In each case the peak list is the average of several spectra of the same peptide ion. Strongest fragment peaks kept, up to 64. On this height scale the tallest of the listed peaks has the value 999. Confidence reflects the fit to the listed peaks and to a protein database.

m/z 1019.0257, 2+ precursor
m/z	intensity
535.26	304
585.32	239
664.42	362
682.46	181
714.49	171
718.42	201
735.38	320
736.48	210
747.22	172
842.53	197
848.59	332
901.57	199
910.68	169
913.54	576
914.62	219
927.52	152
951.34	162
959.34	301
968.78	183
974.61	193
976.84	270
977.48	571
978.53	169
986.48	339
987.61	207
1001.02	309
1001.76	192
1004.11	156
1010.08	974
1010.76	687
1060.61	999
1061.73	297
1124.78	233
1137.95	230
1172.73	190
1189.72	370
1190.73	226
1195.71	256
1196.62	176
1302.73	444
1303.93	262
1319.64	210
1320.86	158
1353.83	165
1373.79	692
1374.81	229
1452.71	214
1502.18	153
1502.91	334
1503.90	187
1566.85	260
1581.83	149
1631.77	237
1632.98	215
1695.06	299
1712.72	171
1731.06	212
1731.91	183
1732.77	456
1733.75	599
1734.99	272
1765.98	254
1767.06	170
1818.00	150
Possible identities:
1. [iTRAQ8plex]-TEEALEFAQEELAPR (prob. 99%)
Mods: an iTRAQ 8-plex tag on the N-terminus; Formula: C82[13C]7H141N22[15N]O31; Protein match: Protein GID8 homolog (GID8, Q84WK5); Order not fixed by the main ion series: P14-R15
Fragment annotation:
535.26	304	b2
585.32	239	y5
664.42	362	b3
682.46	181	unassigned
714.49	171	y6
718.42	201	unassigned
735.38	320	b4
736.48	210	unassigned
747.22	172	unassigned
842.53	197	y7
848.59	332	b5
901.57	199	unassigned
910.68	169	unassigned
913.54	576	y8
914.62	219	y8 13C
927.52	152	unassigned
951.34	162	unassigned
959.34	301	unassigned
968.78	183	unassigned
974.61	193	unassigned
976.84	270	unassigned
977.48	571	b6
978.53	169	b6 13C
986.48	339	unassigned
987.61	207	unassigned
1001.02	309	unassigned
1001.76	192	unassigned
1004.11	156	unassigned
1010.08	974	precursor-H2O^2
1010.76	687	unassigned
1060.61	999	y9
1061.73	297	y9 13C
1124.78	233	b7
1137.95	230	unassigned
1172.73	190	unassigned
1189.72	370	y10
1190.73	226	y10 13C
1195.71	256	b8
1196.62	176	b8 13C
1302.73	444	y11
1303.93	262	unassigned
1319.64	210	unassigned
1320.86	158	unassigned
1353.83	165	unassigned
1373.79	692	y12
1374.81	229	y12 13C
1452.71	214	b10
1502.18	153	unassigned
1502.91	334	y13
1503.90	187	y13 13C
1566.85	260	unassigned
1581.83	149	b11
1631.77	237	y14
1632.98	215	unassigned
1695.06	299	b12
1712.72	171	unassigned
1731.06	212	unassigned
1731.91	183	unassigned
1732.77	456	unassigned
1733.75	599	unassigned
1734.99	272	unassigned
1765.98	254	b13
1767.06	170	b13 13C
1818.00	150	unassigned

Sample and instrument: Source organism: Arabidopsis thaliana. Fragmentation by CID. Fragments were measured at unit resolution, so match them within 0.5 m/z.